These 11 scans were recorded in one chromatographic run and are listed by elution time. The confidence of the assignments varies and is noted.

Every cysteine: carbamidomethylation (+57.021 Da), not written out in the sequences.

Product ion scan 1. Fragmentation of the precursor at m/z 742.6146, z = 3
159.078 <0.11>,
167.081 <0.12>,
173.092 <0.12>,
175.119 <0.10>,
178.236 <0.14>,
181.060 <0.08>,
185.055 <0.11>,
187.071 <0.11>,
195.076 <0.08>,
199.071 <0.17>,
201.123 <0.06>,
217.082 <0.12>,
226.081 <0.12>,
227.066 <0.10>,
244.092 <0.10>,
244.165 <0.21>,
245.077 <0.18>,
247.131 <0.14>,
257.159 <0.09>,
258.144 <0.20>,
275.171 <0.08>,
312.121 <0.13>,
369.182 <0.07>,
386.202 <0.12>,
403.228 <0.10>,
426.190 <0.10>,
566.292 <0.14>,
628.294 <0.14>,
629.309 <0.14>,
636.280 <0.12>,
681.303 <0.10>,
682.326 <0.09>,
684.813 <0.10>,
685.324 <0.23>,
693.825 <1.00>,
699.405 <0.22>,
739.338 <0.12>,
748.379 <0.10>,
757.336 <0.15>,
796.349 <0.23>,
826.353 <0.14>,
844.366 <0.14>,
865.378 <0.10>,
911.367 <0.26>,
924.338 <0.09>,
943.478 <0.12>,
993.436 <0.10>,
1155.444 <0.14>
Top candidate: KSLDS[+79.9663]DESEDEDDDYQQK 55%; else KS[+79.9663]LDSDESEDEDDDYQQK 40%
Fragment matches, taking the likeliest candidate: y2-H2O 257.159, y2-NH3 258.144, y2 275.171, y3-NH3 386.202, y3 403.228, y4 566.292, b6-H3PO4 628.294, b7-H3PO4 757.336, y6 796.349, b8-H3PO4 844.366, y7 911.367, b8-H2O 924.338, y9 1155.444

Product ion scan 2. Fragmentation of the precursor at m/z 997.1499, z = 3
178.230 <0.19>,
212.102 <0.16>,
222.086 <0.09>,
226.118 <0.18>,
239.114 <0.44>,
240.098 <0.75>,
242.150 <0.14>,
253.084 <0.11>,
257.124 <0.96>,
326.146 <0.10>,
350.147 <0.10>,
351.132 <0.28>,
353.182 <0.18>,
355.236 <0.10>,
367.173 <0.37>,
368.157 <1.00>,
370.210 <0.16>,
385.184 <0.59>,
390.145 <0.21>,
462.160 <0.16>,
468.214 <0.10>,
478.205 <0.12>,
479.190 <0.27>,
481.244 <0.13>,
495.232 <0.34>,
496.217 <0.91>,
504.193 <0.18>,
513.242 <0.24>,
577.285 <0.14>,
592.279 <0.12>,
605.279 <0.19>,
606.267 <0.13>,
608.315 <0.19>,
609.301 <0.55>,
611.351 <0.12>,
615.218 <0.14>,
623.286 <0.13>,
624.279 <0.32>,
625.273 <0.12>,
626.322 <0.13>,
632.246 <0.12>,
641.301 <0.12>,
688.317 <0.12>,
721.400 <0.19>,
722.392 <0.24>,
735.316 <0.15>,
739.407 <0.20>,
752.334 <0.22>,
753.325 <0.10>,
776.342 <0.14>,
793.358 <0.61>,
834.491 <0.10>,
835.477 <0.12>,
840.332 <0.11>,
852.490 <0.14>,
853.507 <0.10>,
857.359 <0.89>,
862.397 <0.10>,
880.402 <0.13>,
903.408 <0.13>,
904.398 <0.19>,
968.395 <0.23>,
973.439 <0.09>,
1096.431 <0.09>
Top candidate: QQQQLLIQQQQQQQQQQPQQNHM[+15.9949]S 90%
Fragment matches: int(QP) 226.118, b2-H2O 239.114, b2-NH3 240.098, int(QL) 242.150, y2 253.084, b2 257.124, y3-CH4SO 326.146, int(QLL) 355.236, b3-H2O 367.173, b3-NH3 368.157, int(QQL) 370.210, b3 385.184, y3 390.145, b4-H2O 495.232, b4-NH3 496.217, y4 504.193, b4 513.242, int(PQQNH) 605.279, b5-H2O 608.315, b5-NH3 609.301, y5-NH3 615.218, b5 626.322, y5 632.246, b6-H2O 721.400, b6-NH3 722.392, b6 739.407, y7-CH4SO 793.358, b7-H2O 834.491, b7-NH3 835.477, y7-NH3 840.332, b7 852.490, y7 857.359, y8-NH3 968.395

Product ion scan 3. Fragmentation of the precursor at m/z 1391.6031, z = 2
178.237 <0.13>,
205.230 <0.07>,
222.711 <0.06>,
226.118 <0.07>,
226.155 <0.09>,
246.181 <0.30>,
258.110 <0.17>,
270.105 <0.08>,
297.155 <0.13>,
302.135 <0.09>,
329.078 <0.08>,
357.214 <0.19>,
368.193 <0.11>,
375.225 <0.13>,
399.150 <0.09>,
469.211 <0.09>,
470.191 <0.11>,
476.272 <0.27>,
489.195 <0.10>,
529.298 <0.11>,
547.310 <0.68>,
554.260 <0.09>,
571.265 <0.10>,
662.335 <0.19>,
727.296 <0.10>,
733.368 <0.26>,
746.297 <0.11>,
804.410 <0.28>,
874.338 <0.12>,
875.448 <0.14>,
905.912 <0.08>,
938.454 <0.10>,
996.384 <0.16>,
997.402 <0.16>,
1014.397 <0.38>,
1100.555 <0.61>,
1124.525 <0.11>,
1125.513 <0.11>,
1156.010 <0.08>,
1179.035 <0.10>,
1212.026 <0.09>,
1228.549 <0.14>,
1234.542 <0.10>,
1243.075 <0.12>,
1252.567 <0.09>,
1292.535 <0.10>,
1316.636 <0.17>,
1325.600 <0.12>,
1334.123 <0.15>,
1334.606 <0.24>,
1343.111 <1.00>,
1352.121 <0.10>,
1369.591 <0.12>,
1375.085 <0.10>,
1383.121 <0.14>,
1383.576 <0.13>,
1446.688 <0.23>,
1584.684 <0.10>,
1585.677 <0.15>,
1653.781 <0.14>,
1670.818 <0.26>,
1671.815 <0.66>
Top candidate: AEGAGTEEEGT[+79.9663]PKESEPQAAADATEVK 98%
Fragment matches: int(PQ) 226.118, int(PK) 226.155, y2 246.181, b3 258.110, int(PQA) 297.155, int(ATE) 302.135, y3-H2O 357.214, int(PQAA) 368.193, y3 375.225, b6-H2O 469.211, y4 476.272, y5-H2O 529.298, y5 547.310, int(PQAAAD) 554.260, y6 662.335, b8-H2O 727.296, y7 733.368, y8 804.410, b9 874.338, y9 875.448, b11-H3PO4 1014.397, y11 1100.555, y13 1316.636, b16-H3PO4 1584.684, b16-H3PO4 isotope 1585.677, y16-NH3 1653.781, y16 1670.818

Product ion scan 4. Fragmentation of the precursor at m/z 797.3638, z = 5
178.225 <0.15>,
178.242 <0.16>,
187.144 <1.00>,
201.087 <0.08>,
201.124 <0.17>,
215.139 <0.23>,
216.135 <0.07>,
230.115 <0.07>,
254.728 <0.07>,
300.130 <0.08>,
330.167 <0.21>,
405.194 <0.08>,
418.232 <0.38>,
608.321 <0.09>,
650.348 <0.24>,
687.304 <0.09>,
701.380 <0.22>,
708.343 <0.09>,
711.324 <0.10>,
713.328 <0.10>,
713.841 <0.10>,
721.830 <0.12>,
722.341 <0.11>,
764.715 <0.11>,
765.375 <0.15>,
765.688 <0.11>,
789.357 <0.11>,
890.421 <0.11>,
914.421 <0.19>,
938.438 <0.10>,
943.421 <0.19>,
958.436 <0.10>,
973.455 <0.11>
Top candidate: TIDLGAAAHYTGDKAS[+79.9663]PDQNASTHT[+79.9663]PQSSAKPSVPSSK 15%; else TIDLGAAAHYTGDKAS[+79.9663]PDQNAS[+79.9663]THTPQSSAKPSVPSSK 10%; else TIDLGAAAHYTGDKAS[+79.9663]PDQNAST[+79.9663]HTPQSSAKPSVPSSK 5%; else TIDLGAAAHYT[+79.9663]GDKAS[+79.9663]PDQNASTHTPQSSAKPSVPSSK 5%
Fragment matches, taking the likeliest candidate: a2 187.144, b2 215.139, y2-H2O 216.135, b3 330.167, y4 418.232, y13^2+ 650.348, y7 701.380, b23^3+ 789.357

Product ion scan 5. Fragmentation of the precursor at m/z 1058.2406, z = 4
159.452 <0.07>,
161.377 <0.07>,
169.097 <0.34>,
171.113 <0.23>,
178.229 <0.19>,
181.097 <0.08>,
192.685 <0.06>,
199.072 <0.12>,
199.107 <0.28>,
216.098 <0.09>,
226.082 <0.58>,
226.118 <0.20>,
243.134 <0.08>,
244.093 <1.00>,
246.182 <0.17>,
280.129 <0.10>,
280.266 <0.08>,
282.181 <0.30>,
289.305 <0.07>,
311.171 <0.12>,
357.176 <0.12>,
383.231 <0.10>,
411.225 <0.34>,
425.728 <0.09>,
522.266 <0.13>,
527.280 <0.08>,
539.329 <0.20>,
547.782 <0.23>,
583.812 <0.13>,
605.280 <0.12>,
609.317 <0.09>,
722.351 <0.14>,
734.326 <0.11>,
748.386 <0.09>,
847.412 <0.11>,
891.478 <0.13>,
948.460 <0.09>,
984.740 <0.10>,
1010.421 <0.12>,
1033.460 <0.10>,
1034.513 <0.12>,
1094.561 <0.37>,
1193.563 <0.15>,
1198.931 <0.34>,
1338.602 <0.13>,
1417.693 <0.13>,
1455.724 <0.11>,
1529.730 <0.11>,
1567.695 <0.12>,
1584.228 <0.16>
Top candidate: ENIPT[+79.9663]PALEPQTTVIHNPDGNKESTESSNTTIEDEDVK 15%; else ENIPTPALEPQTTVIHNPDGNKES[+79.9663]TESSNTTIEDEDVK 10%; else ENIPTPALEPQTTVIHNPDGNKESTESS[+79.9663]NTTIEDEDVK 5%; else ENIPTPALEPQTTVIHNPDGNKESTES[+79.9663]SNTTIEDEDVK 5%
Fragment matches, taking the likeliest candidate: a2 216.098, b2-H2O 226.082, b2 244.093, y2 246.182, int(PAL) 282.181, b3 357.176, int(PALE) 411.225, int(PQTTV) 527.280, y5 605.280, y6 734.326, y7 847.412, y8 948.460, y19-NH3^2+ 1033.460, y14 1567.695, y29-H2O^2+ 1584.228

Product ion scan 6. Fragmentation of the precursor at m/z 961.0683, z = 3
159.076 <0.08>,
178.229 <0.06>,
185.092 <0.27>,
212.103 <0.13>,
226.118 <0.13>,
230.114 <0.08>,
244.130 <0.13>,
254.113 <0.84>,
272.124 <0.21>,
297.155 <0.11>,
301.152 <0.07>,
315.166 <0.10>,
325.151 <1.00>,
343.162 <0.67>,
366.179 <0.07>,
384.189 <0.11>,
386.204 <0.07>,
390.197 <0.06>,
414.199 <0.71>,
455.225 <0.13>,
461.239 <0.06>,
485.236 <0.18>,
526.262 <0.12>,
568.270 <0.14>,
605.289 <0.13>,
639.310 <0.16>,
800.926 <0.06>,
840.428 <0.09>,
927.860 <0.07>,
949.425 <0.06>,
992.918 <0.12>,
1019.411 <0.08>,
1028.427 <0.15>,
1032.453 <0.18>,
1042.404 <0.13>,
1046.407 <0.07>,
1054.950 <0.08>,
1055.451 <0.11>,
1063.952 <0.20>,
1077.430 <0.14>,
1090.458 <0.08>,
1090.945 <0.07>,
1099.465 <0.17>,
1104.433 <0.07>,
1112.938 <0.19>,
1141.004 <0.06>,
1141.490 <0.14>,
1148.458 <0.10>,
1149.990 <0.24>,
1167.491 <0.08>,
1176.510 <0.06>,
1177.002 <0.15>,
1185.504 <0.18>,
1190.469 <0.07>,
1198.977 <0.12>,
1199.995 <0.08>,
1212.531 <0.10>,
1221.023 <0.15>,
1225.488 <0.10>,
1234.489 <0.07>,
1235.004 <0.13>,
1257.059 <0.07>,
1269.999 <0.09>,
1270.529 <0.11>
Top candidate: AASAAAT[+79.9663]AAASAATAASAAS[+79.9663]GSPGSGEGSAGGEK 15%; else AASAAATAAAS[+79.9663]AATAASAAS[+79.9663]GSPGSGEGSAGGEK 15%; else AASAAAT[+79.9663]AAASAATAAS[+79.9663]AASGSPGSGEGSAGGEK 10%; else AASAAATAAAS[+79.9663]AATAAS[+79.9663]AASGSPGSGEGSAGGEK 10%
Fragment matches, taking the likeliest candidate: b3-H2O 212.103, b3 230.114, b4 301.152, y3-H2O 315.166, y4 390.197, y5 461.239, b7-H3PO4 526.262, y7 605.289, y12 1032.453, b14 1167.491, y14 1176.510

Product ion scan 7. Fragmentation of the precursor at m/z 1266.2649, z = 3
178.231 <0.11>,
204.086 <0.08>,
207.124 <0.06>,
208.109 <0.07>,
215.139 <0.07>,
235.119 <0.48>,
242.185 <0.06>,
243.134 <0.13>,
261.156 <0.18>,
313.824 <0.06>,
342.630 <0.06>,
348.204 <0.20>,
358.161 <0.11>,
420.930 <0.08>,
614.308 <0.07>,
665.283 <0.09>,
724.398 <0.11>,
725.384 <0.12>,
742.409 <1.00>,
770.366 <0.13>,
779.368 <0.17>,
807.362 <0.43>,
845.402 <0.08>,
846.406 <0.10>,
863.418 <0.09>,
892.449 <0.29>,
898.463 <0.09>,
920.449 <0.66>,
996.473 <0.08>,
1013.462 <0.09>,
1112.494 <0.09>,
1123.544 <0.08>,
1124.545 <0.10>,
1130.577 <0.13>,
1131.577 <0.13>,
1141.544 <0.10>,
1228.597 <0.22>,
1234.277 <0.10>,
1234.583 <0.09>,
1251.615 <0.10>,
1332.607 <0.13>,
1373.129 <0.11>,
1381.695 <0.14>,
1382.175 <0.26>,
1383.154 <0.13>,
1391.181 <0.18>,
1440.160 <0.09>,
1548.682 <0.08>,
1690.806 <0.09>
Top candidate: IEDSQPHIPLIDDTDLEEDAALKQNSS[+79.9663]PPSSLNK 80%; else IEDSQPHIPLIDDTDLEEDAALKQNS[+79.9663]SPPSSLNK 10%
Fragment matches, taking the likeliest candidate: int(PH-CO) 207.124, a2 215.139, int(PH) 235.119, int(LK) 242.185, b2 243.134, y2 261.156, int(PHI) 348.204, b3 358.161, y7-H2O 724.398, y7-NH3 725.384, y7 742.409, b14-NH3^2+ 779.368, b7 807.362, b15^2+ 845.402, a8 892.449, y9-H3PO4 898.463, b8 920.449, b10 1130.577, b10 isotope 1131.577

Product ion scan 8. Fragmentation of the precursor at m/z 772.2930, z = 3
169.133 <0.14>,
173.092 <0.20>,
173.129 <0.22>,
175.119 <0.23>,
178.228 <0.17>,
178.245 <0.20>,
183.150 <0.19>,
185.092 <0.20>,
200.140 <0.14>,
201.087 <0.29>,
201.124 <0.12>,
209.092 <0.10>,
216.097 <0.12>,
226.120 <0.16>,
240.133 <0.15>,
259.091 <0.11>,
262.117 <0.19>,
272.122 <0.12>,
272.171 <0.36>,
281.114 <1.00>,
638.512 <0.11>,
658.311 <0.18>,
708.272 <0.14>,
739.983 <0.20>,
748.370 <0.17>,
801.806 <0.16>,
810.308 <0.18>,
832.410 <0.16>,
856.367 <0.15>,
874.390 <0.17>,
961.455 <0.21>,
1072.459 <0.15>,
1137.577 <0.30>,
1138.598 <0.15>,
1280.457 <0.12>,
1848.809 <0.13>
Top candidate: AEAKEESEES[+79.9663]DEDMGFGLFD 60%; else AEAKEES[+79.9663]EESDEDMGFGLFD 30%
Fragment matches, taking the likeliest candidate: a2 173.092, b2 201.087, int(GFG) 262.117, b3 272.122, y2 281.114, b6 658.311, b15-H3PO4^2+ 810.308, b8-H2O 856.367, b8 874.390, b10-H3PO4 1072.459

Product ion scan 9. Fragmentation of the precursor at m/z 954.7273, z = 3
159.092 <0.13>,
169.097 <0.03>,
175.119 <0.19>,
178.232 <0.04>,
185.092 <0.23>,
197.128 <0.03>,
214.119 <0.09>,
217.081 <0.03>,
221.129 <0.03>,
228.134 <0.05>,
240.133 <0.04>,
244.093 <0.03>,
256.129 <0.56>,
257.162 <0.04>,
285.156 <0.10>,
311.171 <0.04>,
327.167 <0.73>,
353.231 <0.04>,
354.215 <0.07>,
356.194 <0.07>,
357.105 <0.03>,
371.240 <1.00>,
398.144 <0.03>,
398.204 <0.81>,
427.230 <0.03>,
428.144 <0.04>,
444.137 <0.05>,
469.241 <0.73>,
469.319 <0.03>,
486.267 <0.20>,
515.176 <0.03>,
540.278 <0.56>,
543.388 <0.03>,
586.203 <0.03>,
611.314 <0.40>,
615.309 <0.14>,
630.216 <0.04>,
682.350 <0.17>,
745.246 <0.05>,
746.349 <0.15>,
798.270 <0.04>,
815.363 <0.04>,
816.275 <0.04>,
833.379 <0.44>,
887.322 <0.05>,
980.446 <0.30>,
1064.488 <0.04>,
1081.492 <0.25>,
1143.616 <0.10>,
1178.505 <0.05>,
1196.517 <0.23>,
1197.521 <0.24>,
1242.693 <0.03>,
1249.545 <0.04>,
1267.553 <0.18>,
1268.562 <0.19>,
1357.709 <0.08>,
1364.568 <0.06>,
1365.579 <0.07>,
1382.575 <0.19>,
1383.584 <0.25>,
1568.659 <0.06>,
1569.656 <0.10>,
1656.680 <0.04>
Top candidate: [+42.0106]-AAAAAAAAAAGDS[+79.9663]DSWDADTFSMEDPVR 70%; else [+42.0106]-AAAAAAAAAAGDSDS[+79.9663]WDADTFSMEDPVR 30%
Fragment matches, taking the likeliest candidate: Imm-W 159.092, y1 175.119, b2 185.092, int(PV) 197.128, int(AAA) 214.119, int(DT) 217.081, a3 228.134, int(AGD) 244.093, b3 256.129, y2-NH3 257.162, int(AAAA) 285.156, b4 327.167, y3-H2O 353.231, y3-NH3 354.215, y3 371.240, b5 398.204, b6 469.241, y4 486.267, b7 540.278, b8 611.314, y5 615.309, b9 682.350, y6 746.349, y7-H2O 815.363, y7 833.379, y8 980.446, y9 1081.492, y10-H2O 1178.505, y10 1196.517, y10 isotope 1197.521, y11-H2O 1249.545, y11 1267.553, y11 isotope 1268.562, y12-H2O 1364.568, y12-H2O isotope 1365.579, y12 1382.575, y12 isotope 1383.584, y13 1568.659, y13 isotope 1569.656

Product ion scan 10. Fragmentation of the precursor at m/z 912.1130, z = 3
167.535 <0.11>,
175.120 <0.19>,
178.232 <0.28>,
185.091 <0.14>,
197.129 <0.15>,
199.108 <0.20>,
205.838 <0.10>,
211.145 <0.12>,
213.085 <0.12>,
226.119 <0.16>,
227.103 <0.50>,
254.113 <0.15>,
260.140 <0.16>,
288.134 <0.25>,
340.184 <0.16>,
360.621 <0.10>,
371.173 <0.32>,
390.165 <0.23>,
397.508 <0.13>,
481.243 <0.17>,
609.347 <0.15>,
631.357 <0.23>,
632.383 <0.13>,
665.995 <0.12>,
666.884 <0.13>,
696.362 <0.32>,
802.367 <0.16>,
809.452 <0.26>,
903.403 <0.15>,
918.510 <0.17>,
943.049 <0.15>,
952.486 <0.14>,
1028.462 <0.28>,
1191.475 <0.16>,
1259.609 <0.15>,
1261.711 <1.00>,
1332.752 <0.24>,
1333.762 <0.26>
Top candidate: TWTLCGT[+79.9663]PEYLAPEIILSKGYNK 65%; else TWT[+79.9663]LCGTPEYLAPEIILSKGYNK 20%
Fragment matches, taking the likeliest candidate: int(PE-CO) 199.108, int(PE) 227.103, a2 260.140, b2 288.134, int(PEI) 340.184, b3-H2O 371.173, int(PEY) 390.165, y4 481.243, y5 609.347, y11^2+ 631.357, y12^2+ 666.884, y6 696.362, b7-H3PO4 802.367, y7 809.452, b9-H3PO4 1028.462, y11 1261.711, y12 1332.752, y12 isotope 1333.762

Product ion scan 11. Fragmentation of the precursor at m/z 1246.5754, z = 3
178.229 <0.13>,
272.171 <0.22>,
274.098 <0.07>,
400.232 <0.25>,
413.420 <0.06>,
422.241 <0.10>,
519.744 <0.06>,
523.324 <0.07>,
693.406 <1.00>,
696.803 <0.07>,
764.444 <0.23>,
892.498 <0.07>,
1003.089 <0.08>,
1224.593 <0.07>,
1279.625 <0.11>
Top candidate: VVNPLIGLLGEYGGDS[+79.9663]DYEEEEEEEQAPPVQPR 40%; else VVNPLIGLLGEYGGDSDY[+79.9663]EEEEEEEQAPPVQPR 10%; else VVNPLIGLLGEY[+79.9663]GGDSDYEEEEEEEQAPPVQPR 10%
Fragment matches, taking the likeliest candidate: y2 272.171, y3 400.232, int(PPVQ) 422.241, b5 523.324, y6 693.406, y7 764.444, y8 892.498, y11 1279.625

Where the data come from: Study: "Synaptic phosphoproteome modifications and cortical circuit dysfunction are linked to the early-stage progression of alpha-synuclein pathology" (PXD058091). The sample originates from Mus musculus. The sample was digested using trypsin. How were the spectra acquired? On Orbitrap Fusion Lumos, using HCD.